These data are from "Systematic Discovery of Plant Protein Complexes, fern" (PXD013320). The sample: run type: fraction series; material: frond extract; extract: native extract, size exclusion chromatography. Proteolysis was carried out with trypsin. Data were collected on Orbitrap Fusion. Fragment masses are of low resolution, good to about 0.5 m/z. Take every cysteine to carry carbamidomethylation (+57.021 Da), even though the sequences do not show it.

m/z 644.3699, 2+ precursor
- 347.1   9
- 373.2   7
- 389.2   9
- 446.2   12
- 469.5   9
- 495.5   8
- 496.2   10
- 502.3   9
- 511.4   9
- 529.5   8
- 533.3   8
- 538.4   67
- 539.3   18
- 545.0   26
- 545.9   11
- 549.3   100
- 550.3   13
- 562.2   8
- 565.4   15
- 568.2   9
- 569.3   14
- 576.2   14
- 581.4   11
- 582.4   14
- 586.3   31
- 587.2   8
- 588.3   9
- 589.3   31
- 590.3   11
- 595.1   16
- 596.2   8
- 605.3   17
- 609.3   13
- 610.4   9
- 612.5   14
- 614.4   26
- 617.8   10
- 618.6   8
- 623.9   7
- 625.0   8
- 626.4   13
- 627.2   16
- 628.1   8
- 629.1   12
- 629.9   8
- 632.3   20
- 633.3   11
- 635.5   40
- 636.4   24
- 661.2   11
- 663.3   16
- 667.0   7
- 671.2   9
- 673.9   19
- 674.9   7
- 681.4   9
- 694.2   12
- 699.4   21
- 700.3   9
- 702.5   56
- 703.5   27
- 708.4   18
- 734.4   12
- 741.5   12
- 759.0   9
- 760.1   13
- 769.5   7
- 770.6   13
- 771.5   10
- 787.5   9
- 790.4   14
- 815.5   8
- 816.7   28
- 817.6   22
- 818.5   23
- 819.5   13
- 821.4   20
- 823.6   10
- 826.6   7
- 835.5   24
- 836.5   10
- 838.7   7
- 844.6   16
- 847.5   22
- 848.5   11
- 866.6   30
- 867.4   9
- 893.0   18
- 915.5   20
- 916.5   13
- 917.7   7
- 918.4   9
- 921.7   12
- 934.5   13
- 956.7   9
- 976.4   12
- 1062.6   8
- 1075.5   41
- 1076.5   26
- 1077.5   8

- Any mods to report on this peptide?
  No, nothing to report.

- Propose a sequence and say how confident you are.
  VLCNVISILEK
Match probability: 0.99

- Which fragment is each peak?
  b_3 373.2, y_3 389.2, y_4 502.3, y_9^2 538.4, b_5-H2O 568.2, b_5 586.3, b_5 M+1 587.2, y_5 589.3, y_5 M+1 590.3, precursor-H2O^2 635.5, b_6-H2O 681.4, b_6 699.4, b_6 M+1 700.3, y_6 702.5, y_6 M+1 703.5, b_7-NH3 769.5, y_8 915.5, y_8 M+1 916.5, y_9 1075.5, y_9 M+1 1076.5

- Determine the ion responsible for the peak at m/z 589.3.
  The ion observed at m/z 589.3 is y_5. It represents the last 5 residues (SILEK), charge 1+.

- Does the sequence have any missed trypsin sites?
  No missed cleavages.

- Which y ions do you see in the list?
  y3, y4, y5, y6, y8 and y9.

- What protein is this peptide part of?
  Peptidase M20 dimerisation domain-containing protein (KP509_16G002200, A0A8T2SZU3), residues 220 to 230.